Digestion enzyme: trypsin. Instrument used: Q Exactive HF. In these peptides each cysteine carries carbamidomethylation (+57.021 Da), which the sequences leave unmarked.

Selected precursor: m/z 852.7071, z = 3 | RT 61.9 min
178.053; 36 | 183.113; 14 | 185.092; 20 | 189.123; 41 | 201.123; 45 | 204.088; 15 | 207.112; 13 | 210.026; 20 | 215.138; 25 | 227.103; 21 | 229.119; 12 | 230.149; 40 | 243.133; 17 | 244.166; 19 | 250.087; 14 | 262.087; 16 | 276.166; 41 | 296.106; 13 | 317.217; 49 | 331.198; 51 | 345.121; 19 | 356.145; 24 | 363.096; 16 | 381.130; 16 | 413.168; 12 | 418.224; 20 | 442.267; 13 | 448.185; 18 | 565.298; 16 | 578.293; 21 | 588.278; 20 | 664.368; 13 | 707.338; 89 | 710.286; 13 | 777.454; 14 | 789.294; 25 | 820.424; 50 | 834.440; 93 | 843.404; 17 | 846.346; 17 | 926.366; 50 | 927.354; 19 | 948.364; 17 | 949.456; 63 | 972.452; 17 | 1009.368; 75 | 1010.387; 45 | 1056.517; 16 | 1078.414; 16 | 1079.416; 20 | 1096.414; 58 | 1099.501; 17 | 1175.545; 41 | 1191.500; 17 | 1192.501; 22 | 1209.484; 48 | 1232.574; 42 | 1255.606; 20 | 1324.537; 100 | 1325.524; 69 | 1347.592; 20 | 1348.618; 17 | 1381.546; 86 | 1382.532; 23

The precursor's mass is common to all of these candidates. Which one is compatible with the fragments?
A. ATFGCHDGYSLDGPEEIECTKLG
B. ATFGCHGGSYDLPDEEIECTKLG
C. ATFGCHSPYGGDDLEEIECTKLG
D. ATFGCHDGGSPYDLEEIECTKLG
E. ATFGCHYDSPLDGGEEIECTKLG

A, that is, ATFGCHDGYSLDGPEEIECTKLG.

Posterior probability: 0.99
Explained peaks: 189.12 is y2 | 317.22 is y3 | 578.29 is y5 | 707.34 is y6 | 820.42 is y7 | 949.46 is y8 | 1175.55 is y10 | 588.28 is y10^2+ | 1232.57 is y11 | 1347.59 is y12 | 1192.50 is y21^2+ | 789.29 is b7 | 1009.37 is b9 | 1096.41 is b10 | 1209.48 is b11 | 1324.54 is b12 | 1381.55 is b13 | 201.12 is y4-17^2+ | 1078.41 is b10-18 | 1191.50 is b11-18 | 215.14 is int. EI-28 | 227.10 is int. PE | 229.12 is int. LD | 230.15 is int. TK | 243.13 is int. EI | 356.15 is int. PEE | 1079.42 is b10-18 M+1